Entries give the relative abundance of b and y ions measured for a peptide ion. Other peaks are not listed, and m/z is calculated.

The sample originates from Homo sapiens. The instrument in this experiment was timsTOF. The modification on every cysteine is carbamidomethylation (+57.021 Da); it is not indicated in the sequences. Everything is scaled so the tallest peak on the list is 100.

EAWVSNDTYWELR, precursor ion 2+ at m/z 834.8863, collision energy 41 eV
1282.606[49] y10
1183.538[7] y9
1096.506[72] y8
982.463[65] y7
867.436[42] y6
766.388[54] y5
687.310[20] b6
603.325[47] y4
486.235[100] b4
387.166[49] b3
288.203[62] y2

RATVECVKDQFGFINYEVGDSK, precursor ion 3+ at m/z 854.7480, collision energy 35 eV
1107.536[69] b19²⁺
1029.491[67] b17²⁺
911.411[69] y8
816.403[69] b7
809.873[11] y14²⁺
769.875[94] b13²⁺
752.359[94] y13²⁺
594.296[60] b10²⁺
406.193[76] y4
234.145[100] y2

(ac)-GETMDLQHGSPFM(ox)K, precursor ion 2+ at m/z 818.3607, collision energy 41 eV
819.382[100] y7
817.340[22] b7
682.323[39] y6
576.197[43] b5
441.217[38] y3

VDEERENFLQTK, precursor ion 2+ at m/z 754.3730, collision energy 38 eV
1361.633[27] b11
1260.585[43] b10
1132.527[14] b9
1035.558[19] y8
1019.443[33] b8
872.374[40] b7
636.372[27] y5
629.289[17] b5
489.303[52] y4
248.160[100] y2
215.103[21] b2

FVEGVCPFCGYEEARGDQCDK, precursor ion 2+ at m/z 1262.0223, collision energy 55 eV
1096.459[46] b9
949.416[100] y8
936.428[38] b8
692.307[78] b6
550.229[90] y4

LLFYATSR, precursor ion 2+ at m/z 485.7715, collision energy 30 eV
857.452[15] y7
744.367[100] y6
597.299[55] y5
434.236[37] y4
363.199[24] y3
227.175[20] b2

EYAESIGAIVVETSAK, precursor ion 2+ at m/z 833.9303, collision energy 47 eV
1087.636[26] y11
974.552[33] y10
917.530[33] y9
846.493[30] y8
733.409[35] y7
634.341[26] y6
580.225[100] b5
535.272[49] y5
406.230[76] y4
364.150[66] b3
293.113[68] b2